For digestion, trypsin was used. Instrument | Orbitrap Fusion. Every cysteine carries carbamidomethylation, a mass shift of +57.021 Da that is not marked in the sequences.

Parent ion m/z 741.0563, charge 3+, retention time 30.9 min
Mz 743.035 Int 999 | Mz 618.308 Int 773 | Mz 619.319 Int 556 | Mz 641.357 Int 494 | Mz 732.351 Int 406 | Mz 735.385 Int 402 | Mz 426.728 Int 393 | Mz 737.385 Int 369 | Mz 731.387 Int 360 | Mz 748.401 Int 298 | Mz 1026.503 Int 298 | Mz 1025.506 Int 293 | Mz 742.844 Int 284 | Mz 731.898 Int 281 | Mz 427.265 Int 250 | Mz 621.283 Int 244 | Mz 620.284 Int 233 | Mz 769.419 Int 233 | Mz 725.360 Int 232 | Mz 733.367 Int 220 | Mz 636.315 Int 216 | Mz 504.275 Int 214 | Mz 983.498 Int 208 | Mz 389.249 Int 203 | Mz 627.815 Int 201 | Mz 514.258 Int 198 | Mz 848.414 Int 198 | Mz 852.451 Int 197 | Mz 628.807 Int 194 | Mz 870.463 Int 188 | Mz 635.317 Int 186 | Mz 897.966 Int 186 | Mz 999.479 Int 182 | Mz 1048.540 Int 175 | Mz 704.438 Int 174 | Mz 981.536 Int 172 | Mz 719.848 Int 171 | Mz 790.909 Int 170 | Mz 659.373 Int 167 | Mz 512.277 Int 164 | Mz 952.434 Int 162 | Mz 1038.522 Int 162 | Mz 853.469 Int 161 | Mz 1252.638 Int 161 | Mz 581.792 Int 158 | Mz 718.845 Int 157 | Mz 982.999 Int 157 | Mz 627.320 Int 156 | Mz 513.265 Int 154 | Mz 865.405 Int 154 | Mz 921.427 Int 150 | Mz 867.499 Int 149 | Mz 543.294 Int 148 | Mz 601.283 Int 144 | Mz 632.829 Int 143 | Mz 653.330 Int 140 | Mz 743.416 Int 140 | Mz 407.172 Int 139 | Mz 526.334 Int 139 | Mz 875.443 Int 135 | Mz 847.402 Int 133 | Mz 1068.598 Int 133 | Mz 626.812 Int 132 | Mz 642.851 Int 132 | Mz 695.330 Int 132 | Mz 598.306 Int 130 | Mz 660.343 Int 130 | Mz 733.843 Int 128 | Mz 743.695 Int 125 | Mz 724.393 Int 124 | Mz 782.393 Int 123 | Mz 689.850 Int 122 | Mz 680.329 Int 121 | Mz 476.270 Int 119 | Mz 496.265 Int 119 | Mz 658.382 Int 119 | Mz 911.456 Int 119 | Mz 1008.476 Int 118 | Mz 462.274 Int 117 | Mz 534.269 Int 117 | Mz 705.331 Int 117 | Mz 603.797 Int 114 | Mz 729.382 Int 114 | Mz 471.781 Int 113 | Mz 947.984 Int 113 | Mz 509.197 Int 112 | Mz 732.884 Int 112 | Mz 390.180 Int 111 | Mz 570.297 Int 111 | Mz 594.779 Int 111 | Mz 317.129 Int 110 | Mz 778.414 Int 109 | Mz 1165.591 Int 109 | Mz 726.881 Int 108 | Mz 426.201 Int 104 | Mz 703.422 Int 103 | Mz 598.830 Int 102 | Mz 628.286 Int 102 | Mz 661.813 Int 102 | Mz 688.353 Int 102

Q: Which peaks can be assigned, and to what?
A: y3 +KNK (389.249), y4 +D (504.275), y5 +M (635.317), y6 +L (748.401), y7 +Y (911.456), y8 +N (1025.506), y8²⁺ (513.265), y10²⁺ +GI (598.306), y11 +G (1252.638), y11²⁺ (626.812), y13²⁺ +TV (726.881), y14²⁺ +Q (790.909), y15²⁺ +D (848.414), y16²⁺ +V (897.966), y18²⁺ +AV (982.999), b4 (427.265), b5 +V (526.334), b6 +D (641.357), b7 +Q (769.419), b8 +T (870.463), b12²⁺ (598.830), b14²⁺ +NY (737.385), y6-NH3 (731.387), y8-NH3 (1008.476), y11-NH3²⁺ (618.308), y14-NH3²⁺ (782.393), y19-NH3²⁺ (1038.522), b8-H2O (852.451), b8-H2O²⁺ (426.728), b9-H2O²⁺ (476.270), parent-NH3³⁺ (735.385), y18²⁺ 13C (983.498), y8 13C (1026.503)

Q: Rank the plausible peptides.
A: KQAVVDQTVGGINYLMDKNK - confident, 99%

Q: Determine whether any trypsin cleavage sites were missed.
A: The chain stayed uncut after K1 and K18, which makes 2.